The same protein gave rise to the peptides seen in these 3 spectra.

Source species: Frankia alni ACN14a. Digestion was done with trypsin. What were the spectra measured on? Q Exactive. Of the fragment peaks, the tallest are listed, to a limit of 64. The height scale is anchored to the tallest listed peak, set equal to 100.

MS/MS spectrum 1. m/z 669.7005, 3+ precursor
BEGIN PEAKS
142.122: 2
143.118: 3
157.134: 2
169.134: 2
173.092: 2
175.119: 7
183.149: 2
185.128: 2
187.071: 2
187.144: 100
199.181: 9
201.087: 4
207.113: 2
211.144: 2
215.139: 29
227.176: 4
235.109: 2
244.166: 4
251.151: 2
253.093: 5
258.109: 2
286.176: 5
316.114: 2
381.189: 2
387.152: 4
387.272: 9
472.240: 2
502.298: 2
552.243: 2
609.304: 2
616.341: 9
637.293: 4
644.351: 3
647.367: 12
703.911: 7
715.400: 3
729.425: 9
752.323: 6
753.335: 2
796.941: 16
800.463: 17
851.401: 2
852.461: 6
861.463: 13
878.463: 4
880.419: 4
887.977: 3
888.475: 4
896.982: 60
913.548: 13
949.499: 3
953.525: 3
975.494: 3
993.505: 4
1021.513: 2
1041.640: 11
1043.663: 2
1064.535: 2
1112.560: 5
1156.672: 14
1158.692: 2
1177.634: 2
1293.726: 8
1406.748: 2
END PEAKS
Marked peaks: 157.13 [int. LA-CO], 173.09 [int. AE-CO], 175.12 [y1], 185.13 [int. LA], 187.07 [int. EG], 187.14 [a2], 201.09 [int. AE], 215.14 [b2], 251.15 [int. IH], 253.09 [int. HD], 258.11 [int. AEG], 286.18 [b3], 316.11 [int. EGE], 381.19 [int. HDK], 387.15 [int. AEGE], 387.27 [y3], 472.24 [b5], 502.30 [y4], 616.34 [y5], 647.37 [y11++], 703.91 [y12++], 729.43 [y6], 796.94 [y14++], 800.46 [y7], 852.46 [y15-H2O++], 861.46 [y15++], 887.98 [y16-H2O++], 888.48 [y16-NH3++], 896.98 [y16++], 913.55 [y8], 953.53 [y17++], 1041.64 [y9], 1156.67 [y10], 1293.73 [y11]
Peptide matches:
- TLAEGEIHDKLALNDVLR [99%]
Probable co-eluting peptide: LIYAYAEATVPK, charge 2, m/z 669.87; its peaks: 227.18 [b2], 244.17 [y2], 715.40 [y7], 878.46 [y8], 949.50 [y9], 1112.56 [y10]

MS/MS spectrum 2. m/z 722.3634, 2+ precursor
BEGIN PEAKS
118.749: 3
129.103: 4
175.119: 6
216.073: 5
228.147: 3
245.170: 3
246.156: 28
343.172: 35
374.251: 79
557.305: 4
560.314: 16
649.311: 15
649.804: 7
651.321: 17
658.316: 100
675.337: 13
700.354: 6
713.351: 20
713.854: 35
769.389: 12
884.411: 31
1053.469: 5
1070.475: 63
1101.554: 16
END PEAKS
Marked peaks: 129.10 [y1-H2O], 228.15 [b2], 343.17 [b3], 374.25 [y3], 557.31 [b5], 560.31 [y5], 649.31 [b12++], 658.32 [y6-NH3], 675.34 [y6], 713.35 [precursor-H2O++], 713.85 [precursor-NH3++], 769.39 [b7], 884.41 [b8], 1070.48 [b10], 1101.55 [y10]
Peptide matches:
- RADLTPDDADARK [99%]

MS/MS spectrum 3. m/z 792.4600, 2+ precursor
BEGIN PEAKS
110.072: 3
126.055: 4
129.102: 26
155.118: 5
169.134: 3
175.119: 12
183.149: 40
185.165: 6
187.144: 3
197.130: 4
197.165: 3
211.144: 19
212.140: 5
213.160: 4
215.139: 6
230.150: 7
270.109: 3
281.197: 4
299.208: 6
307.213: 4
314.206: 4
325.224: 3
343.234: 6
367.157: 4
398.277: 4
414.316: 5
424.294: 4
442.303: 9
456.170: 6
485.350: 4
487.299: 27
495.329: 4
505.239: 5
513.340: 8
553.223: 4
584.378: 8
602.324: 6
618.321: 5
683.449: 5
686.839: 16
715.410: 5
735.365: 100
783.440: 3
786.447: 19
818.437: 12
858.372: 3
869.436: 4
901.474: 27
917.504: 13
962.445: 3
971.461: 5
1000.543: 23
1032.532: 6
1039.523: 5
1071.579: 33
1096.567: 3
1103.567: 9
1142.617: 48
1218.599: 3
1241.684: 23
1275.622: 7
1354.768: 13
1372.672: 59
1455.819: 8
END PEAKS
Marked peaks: 175.12 [y1], 185.17 [int. IV-CO], 187.14 [int. TI-CO], 197.13 [int. TI-H2O], 212.14 [b2-H2O], 213.16 [int. IV], 215.14 [int. TI], 230.15 [b2], 314.21 [int. TIV], 325.22 [b3-H2O], 343.23 [b3], 424.29 [b4-H2O], 442.30 [b4], 487.30 [y5], 495.33 [b5-H2O], 513.34 [b5], 584.38 [b6], 602.32 [y6], 683.45 [b7], 715.41 [y7], 786.45 [y8], 901.47 [y9], 1000.54 [y10], 1071.58 [y11], 1142.62 [y12], 1241.68 [y13], 1354.77 [y14], 1455.82 [y15]
Peptide matches:
- KTIVAAVDAIDAGIAR [99%]
Probable co-eluting peptide: LPPGDADVSLLSGGER, charge 2, m/z 791.91; its peaks: 211.14 [b2], 505.24 [y5], 618.32 [y6], 818.44 [y8], 917.50 [y9], 1032.53 [y10], 1103.57 [y11], 1218.60 [y12], 1275.62 [y13], 1372.67 [y14]

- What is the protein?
  2,3,4,5-tetrahydropyridine-2-carboxylate N-succinyltransferase (dapD, Q0RCS7).

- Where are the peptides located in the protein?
  RADLTPDDADARK (23-35), KTIVAAVDAIDAGIAR (35-50), TLAEGEIHDKLALNDVLR (257-274).

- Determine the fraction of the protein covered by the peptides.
  Sequence coverage: 46/280 residues, 16%.